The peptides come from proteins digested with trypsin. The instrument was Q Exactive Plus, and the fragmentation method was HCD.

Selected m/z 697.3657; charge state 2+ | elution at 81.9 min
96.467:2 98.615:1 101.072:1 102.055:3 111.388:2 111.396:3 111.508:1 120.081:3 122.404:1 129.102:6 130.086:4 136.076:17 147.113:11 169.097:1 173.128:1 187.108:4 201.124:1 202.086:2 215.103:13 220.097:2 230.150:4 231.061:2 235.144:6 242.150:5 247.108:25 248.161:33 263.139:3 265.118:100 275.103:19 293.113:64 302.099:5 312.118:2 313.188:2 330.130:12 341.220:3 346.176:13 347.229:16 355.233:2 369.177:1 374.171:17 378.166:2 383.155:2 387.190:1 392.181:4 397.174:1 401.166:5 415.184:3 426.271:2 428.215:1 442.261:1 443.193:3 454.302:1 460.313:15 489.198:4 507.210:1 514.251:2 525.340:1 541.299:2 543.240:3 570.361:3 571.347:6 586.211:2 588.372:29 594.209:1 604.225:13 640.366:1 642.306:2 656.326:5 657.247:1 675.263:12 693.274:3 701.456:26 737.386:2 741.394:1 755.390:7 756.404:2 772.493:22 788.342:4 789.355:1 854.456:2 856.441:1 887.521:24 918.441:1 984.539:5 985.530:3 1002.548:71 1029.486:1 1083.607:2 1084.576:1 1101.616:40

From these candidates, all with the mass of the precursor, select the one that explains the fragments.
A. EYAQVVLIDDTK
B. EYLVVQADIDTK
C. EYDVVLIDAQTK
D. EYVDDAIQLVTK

Answer: D
Count of matched b and y ions: 4 for A, 5 for B, 6 for C and 14 for D.

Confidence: high
Ion assignments:
mz,ion
265.118,a2
1002.548,y9
293.113,b2
1101.616,y10
248.161,y2
588.372,y5
701.456,y6
887.521,y8
772.493,y7
275.103,b2-H2O
374.171,b3-H2O
136.076,immonium Y
347.229,y3
460.313,y4
215.103,internal VD
604.225,b5-H2O
330.130,internal VDD
675.263,b6-H2O
147.113,y1
235.144,internal YV-CO
571.347,y5-NH3
129.102,y1-H2O
401.166,internal VDDA
302.099,internal DDA
242.150,internal IQ
984.539,y9-H2O
130.086,y1-NH3
230.150,y2-H2O
187.108,internal VD-CO
489.198,b4-H2O
392.181,b3
788.342,b7-H2O
985.530,y9-NH3
102.055,a1
570.361,y5-H2O
341.220,internal QLV
693.274,b6
415.184,internal DDAI
263.139,internal YV
355.233,internal IQL
426.271,internal AIQL
313.188,internal AIQ
231.061,internal DD
378.166,internal YVD
1083.607,y10-H2O
507.210,b4
428.215,internal DAIQ
1029.486,b9-H2O
173.128,internal VT-CO
454.302,internal IQLV
201.124,internal VT
101.072,immonium Q